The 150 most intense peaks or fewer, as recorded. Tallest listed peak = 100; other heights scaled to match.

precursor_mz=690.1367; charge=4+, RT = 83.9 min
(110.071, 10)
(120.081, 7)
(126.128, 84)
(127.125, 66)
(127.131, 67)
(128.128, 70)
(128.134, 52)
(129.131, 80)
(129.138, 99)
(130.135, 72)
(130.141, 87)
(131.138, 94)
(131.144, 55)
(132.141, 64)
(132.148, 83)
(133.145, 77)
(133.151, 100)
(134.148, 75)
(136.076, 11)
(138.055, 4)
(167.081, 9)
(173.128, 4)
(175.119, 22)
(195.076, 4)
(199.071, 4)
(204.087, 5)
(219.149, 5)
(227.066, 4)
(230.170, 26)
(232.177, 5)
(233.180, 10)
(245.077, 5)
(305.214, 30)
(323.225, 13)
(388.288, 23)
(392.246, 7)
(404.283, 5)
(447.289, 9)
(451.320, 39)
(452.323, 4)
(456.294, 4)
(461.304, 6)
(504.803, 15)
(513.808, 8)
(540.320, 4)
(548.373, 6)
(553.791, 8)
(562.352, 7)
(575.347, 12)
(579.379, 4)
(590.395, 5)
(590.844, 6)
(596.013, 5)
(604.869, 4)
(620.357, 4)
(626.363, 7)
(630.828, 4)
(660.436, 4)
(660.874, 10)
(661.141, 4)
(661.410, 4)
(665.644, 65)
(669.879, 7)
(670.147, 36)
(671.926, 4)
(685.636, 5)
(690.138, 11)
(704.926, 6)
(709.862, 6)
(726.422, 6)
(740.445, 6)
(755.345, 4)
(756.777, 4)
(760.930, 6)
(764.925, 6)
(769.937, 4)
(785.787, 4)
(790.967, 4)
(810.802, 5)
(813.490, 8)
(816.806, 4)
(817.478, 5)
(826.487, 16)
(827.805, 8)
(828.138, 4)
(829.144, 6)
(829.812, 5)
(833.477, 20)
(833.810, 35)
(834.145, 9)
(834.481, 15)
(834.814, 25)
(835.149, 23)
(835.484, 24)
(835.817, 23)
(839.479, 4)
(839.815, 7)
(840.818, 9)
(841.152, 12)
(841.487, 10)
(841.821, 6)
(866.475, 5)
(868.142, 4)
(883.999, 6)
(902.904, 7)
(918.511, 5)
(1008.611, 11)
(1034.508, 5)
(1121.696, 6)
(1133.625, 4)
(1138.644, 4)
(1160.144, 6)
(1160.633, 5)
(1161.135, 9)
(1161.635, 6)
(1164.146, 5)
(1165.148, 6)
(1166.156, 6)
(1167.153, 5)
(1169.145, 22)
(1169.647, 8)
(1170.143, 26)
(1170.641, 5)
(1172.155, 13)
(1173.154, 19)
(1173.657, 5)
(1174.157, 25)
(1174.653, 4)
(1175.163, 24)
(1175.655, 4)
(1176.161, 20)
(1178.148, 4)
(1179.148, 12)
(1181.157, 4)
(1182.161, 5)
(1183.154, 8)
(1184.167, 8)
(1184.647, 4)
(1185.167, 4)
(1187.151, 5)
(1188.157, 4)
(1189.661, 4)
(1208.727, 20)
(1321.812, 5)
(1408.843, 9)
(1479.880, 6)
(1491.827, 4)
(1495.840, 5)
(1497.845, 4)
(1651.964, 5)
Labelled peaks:
m/z 126.128: reporter
m/z 127.125: reporter
m/z 127.131: reporter
m/z 128.128: reporter
m/z 128.134: reporter
m/z 129.131: reporter
m/z 129.138: reporter
m/z 130.135: reporter
m/z 130.141: reporter
m/z 131.138: reporter
m/z 131.144: reporter
m/z 132.141: reporter
m/z 132.148: reporter
m/z 133.145: reporter
m/z 133.151: reporter
m/z 134.148: reporter
m/z 175.119: y1
m/z 305.214: cleaved tag
m/z 392.246: b1
m/z 447.289: b3-H3PO4 2+
m/z 540.320: b5-H3PO4 2+
m/z 553.791: b4 2+
m/z 590.395: y2-NH3
m/z 590.844: b6-H3PO4 2+
m/z 604.869: y8 2+
m/z 626.363: b7-H3PO4 2+
m/z 630.828: b6-H2O 2+
m/z 660.436: int(NLK(+304.21))
m/z 661.410: y9 2+
m/z 665.644: p-H3PO4 4+
m/z 669.879: b8-H3PO4 2+
m/z 685.636: p-H2O 4+
m/z 690.138: p 4+
m/z 704.926: y10 2+
m/z 709.862: b8-H2O 2+
m/z 726.422: b9-H3PO4 2+
m/z 740.445: y11 2+
m/z 769.937: b10-H3PO4 2+
m/z 790.967: y12 2+
m/z 817.478: y13-H2O 2+
m/z 826.487: y13 2+
m/z 883.999: y14 2+
m/z 918.511: y15-H3PO4 2+
m/z 1008.611: y6
m/z 1121.696: y7
m/z 1208.727: y8
m/z 1321.812: y9
m/z 1408.843: y10
m/z 1479.880: y11
m/z 1651.964: y13
Leading candidate: (+304.21)-SK(+304.21)S(+79.97)DATASISLSSNLK(+304.21)R, 95%
Calculated monoisotopic mass: 2756.5255 Da
Intensity explained: 62%
Cleavages seen: 11 of 16
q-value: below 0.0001
Protein: Phosphatidylinositol 4-kinase beta (PI4KB, Q9UBF8)
Residues: 275-291
Organism: Homo sapiens
Order not fixed by the main ion series: K2-S3, S12-K16

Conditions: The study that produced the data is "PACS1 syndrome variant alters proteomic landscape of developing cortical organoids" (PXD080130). Species sampled: Homo sapiens. The sample: material: cortical organoids. The peptides result from digestion with trypsin. Mass spectrometer Orbitrap Fusion Lumos, fragmentation HCD.